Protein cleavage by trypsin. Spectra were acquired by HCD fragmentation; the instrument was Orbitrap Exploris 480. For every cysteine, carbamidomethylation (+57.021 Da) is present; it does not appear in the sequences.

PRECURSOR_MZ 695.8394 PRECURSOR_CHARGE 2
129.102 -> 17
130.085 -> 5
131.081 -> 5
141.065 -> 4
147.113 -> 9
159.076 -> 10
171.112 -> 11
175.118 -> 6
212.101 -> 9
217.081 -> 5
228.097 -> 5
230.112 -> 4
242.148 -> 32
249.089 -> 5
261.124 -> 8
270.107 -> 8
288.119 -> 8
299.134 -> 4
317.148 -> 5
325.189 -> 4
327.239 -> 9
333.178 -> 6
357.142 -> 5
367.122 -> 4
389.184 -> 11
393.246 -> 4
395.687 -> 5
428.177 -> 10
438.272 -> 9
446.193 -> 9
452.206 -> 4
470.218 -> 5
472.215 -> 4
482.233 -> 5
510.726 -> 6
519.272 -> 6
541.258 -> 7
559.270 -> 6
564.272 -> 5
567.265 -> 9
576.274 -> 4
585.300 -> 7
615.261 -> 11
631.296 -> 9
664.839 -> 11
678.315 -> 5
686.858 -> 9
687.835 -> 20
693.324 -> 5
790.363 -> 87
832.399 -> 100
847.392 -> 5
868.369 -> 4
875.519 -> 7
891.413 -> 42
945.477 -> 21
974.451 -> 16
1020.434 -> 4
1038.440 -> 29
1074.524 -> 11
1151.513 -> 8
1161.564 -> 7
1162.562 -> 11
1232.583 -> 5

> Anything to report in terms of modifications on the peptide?
Negative.

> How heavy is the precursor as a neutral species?
Using (m/z − 1.00728) × 2, the mass is 1389.664 Da.

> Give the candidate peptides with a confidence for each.
1) ASASELPTDSVDAK	almost certain

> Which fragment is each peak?
129.102 -> y1-H2O | 130.085 -> y1-NH3 | 131.081 -> a2 | 141.065 -> b2-H2O | 147.113 -> y1 | 159.076 -> b2 | 212.101 -> b3-H2O | 230.112 -> b3 | 270.107 -> internal-ASE-H2O | 288.119 -> internal-ASE | 299.134 -> b4-H2O | 317.148 -> b4 | 333.178 -> y3 | 428.177 -> b5-H2O | 446.193 -> b5 | 519.272 -> y5 | 541.258 -> b6-H2O | 559.270 -> b6 | 615.261 -> internal-PTDSVD | 832.399 -> y8 | 945.477 -> y9 | 1074.524 -> y10 | 1161.564 -> y11 | 1232.583 -> y12

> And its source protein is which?
Poly(A) RNA polymerase gld-2 (gld-2, O17087), residues 306 to 319.

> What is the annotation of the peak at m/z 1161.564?
The ion y11 gives the peak at m/z 1161.564; it corresponds to the last 11 residues (SELPTDSVDAK), charge 1+.